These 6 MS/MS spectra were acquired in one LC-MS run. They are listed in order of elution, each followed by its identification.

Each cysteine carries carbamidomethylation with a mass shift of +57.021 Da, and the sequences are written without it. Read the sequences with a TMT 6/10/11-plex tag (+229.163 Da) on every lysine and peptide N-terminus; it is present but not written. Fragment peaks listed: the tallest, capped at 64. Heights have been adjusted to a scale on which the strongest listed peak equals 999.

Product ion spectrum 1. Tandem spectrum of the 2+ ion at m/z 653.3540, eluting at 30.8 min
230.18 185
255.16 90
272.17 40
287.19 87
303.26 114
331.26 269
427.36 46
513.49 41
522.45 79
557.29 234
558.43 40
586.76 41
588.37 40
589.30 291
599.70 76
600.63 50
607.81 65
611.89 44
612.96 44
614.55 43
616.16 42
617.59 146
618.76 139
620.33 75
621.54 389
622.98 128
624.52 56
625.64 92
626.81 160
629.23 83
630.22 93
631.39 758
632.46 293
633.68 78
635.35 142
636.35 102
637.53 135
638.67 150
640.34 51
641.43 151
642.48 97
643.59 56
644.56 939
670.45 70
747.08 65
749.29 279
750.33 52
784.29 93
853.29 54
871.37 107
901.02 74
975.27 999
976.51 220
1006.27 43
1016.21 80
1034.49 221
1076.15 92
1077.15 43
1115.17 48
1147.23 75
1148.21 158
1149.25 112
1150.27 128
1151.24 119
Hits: {"TPELNSYPR": "almost certain"}
Calculated monoisotopic mass: 1304.6928 Da | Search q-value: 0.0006
Matched peaks: 272.17 is y2; 749.29 is y6; 975.27 is y8; 331.26 is b1; 557.29 is b3; 670.45 is b4; 784.29 is b5; 871.37 is b6; 1034.49 is b7; 255.16 is y2-NH3; 853.29 is b6-H2O; 303.26 is a1; 644.56 is prec-H2O++; 558.43 is b3 iso1; 750.33 is y6 iso1

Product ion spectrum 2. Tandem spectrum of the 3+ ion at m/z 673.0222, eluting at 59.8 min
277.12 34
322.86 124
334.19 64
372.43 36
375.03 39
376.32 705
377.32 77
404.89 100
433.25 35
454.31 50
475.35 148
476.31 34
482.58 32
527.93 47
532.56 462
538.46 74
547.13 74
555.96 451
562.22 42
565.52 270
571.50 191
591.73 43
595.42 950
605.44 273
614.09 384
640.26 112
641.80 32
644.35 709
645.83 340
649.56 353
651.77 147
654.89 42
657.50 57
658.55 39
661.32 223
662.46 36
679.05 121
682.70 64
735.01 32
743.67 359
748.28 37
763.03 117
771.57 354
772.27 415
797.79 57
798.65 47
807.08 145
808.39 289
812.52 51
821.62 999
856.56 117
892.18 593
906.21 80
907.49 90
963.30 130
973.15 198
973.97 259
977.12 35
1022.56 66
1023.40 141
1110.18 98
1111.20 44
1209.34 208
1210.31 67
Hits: {"VM[Oxidation]NTGSQFVM[Oxidation]EGVK": "almost certain"}
Calculated monoisotopic mass: 2016.0426 Da | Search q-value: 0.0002
Matched peaks: 376.32 is y1; 475.35 is y2; 532.56 is y3; 661.32 is y4; 808.39 is y5; 404.89 is y5++; 907.49 is y6; 454.31 is y6++; 527.93 is y7++; 591.73 is y8++; 771.57 is y12++; 748.28 is b5; 963.30 is b7; 555.96 is b8++; 605.44 is b9++; 679.05 is b10++; 743.67 is b11++; 772.27 is b12++; 821.62 is b13++; 654.89 is y10-H2O++; 812.52 is b13-H2O++; 562.22 is a3; 763.03 is b12-H2O++ or y12-NH3++; 377.32 is y1 iso1; 662.46 is y4 iso1

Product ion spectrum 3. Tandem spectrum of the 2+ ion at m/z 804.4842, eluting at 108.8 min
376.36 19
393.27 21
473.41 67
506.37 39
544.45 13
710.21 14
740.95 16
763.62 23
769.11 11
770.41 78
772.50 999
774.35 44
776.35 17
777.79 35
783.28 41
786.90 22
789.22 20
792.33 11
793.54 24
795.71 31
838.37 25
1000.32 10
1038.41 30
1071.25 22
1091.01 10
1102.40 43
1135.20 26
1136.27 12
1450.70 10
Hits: {"YIPVLM[Oxidation]AQAK": "highly likely"}
Calculated monoisotopic mass: 1606.9522 Da | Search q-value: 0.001
Matched peaks: 376.36 is y1; 793.54 is y5; 393.27 is b1; 506.37 is b2; 795.71 is prec-H2O++

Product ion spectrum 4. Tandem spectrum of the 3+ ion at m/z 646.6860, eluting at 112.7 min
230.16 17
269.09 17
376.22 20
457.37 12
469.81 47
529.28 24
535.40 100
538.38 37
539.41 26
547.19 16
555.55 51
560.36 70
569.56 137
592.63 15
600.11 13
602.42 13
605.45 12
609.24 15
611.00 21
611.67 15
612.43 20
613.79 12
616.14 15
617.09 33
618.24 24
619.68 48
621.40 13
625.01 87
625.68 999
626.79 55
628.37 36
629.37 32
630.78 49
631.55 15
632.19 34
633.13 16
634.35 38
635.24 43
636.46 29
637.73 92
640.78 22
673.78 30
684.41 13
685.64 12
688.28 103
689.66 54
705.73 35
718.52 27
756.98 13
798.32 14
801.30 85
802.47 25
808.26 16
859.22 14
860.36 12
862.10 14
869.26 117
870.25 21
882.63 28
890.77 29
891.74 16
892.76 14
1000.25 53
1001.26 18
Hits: {"LNLPSDMHIQGLQSR": "almost certain"}
Calculated monoisotopic mass: 1937.0356 Da | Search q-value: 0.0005
Matched peaks: 688.28 is y6; 801.30 is y7; 469.81 is y8++; 535.40 is y9++; 869.26 is b6; 569.56 is b8++; 625.68 is b9++; 689.66 is b10++; 718.52 is b11++; 882.63 is b14++; 802.47 is y7 iso1; 870.25 is b6 iso1

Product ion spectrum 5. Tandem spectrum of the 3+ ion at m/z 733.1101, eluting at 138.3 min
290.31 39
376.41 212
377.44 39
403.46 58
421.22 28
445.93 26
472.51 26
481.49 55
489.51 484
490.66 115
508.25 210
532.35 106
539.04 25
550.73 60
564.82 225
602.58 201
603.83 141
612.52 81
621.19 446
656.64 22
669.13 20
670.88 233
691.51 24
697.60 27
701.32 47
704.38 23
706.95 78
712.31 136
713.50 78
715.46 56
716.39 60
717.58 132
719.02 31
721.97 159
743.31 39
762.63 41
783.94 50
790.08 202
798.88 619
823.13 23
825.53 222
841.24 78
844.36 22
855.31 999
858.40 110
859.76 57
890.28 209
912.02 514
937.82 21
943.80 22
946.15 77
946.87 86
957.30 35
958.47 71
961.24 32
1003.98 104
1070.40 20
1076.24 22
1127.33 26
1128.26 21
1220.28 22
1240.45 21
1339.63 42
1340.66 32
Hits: {"THM[Oxidation]LTNAILVQQIIK": "almost certain"}
Calculated monoisotopic mass: 2196.3070 Da | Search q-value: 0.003
Matched peaks: 376.41 is y1; 489.51 is y2; 602.58 is y3; 858.40 is y5; 943.80 is b6; 508.25 is b7++; 621.19 is b9++; 670.88 is b10++; 798.88 is b12++; 855.31 is b13++; 912.02 is b14++; 377.44 is y1 iso1; 490.66 is y2 iso1

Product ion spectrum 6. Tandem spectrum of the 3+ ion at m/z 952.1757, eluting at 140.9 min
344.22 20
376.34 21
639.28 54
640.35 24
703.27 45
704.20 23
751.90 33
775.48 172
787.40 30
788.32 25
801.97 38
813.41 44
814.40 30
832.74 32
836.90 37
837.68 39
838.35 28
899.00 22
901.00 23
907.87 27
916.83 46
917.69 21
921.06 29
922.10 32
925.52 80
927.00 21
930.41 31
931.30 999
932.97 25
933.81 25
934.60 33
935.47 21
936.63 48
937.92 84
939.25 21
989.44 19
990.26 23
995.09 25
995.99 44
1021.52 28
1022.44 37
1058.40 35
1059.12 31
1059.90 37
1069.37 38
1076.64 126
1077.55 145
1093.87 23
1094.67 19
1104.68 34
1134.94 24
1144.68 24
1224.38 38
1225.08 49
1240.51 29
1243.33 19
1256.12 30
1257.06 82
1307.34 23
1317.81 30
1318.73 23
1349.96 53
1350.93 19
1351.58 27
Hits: {"NPM[Oxidation]DYPVEDAFCKPQLVK": "highly likely"}
Calculated monoisotopic mass: 2853.5014 Da | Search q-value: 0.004
Matched peaks: 376.34 is y1; 813.41 is y5; 995.09 is y13++; 1076.64 is y14++; 1256.12 is y17++; 344.22 is b1; 703.27 is b4; 1021.52 is b13++; 937.92 is y12-H2O++ or y12-NH3++; 704.20 is b4 iso1

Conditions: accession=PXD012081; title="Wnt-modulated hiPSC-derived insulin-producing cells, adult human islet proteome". The biological source of the sample is Homo sapiens. Recorded for this sample: run type: fraction series; material: hiPSC-derived pancreatic endocrine cells and adult pancreatic islets (mixed in TMT pool); extract: basic pH reversed-phase peptide fraction. The enzyme used for digestion was trypsin. Mass spectrometer: Orbitrap Fusion. Fragmentation method: CID. Fragments were measured at unit resolution, so match them within 0.5 m/z.